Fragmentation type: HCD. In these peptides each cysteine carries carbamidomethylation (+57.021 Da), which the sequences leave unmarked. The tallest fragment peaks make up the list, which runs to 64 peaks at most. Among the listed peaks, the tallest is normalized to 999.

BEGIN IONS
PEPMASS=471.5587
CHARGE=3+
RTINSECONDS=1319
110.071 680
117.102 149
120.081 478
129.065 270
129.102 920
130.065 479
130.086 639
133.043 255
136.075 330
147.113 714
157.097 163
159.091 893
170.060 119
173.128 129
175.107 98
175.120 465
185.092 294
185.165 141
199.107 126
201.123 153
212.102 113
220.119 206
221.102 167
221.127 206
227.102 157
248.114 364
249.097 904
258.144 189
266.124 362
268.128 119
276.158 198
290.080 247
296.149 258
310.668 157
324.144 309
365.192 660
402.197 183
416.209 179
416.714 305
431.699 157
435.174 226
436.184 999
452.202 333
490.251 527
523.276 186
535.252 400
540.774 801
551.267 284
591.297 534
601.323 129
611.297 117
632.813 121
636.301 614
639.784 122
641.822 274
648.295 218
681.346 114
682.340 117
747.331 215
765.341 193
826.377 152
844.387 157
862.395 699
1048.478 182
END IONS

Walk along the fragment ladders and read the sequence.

For precursor m/z 471.5587 and charge 3+: neutral mass 1411.654 Da.

Starting from water plus a proton (19.018), the y series reads from the C-terminus:
y1 147.113: +128.095 = K
y2 276.158: +129.045 = E
y3 436.184: +160.026 = C(+57.02)
y4 535.252: +99.068 = V
y5 636.301: +101.049 = T
y6 765.341: +129.040 = E
y7 862.395: +97.054 = P
y8 1048.478: +186.083 = W
Subtracting the last y ion from MH+: 364.18 = a stretch that the mass alone does not identify

Reading from the N-terminal end, the b series starts at a proton (1.007):
b 365.192: +364.185 = a stretch that the mass alone does not identify
b 551.267: +186.075 = W

Putting the steps together: [gap 364.185]WPETVCEK. This is not a full sequence.

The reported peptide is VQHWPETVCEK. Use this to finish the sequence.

VQH weighs 364.186, for the gap of 364.185.
Its calculated mass is 1411.655 Da, and the precursor gives 1411.654.

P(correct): 99%
Fragment ions:
110.07 immonium H
129.10 y1-H2O
130.09 y1-NH3
133.04 immonium C(cam)
147.11 y1
159.09 immonium W
258.14 y2-H2O
268.13 y4++
276.16 y2
365.19 b3
431.70 y7++
436.18 y3
452.20 int. QHW
523.28 a4
535.25 y4
551.27 b4
636.30 y5
648.30 y10-H2O++
747.33 y6-H2O
765.34 y6
844.39 y7-H2O
862.40 y7
1048.48 y8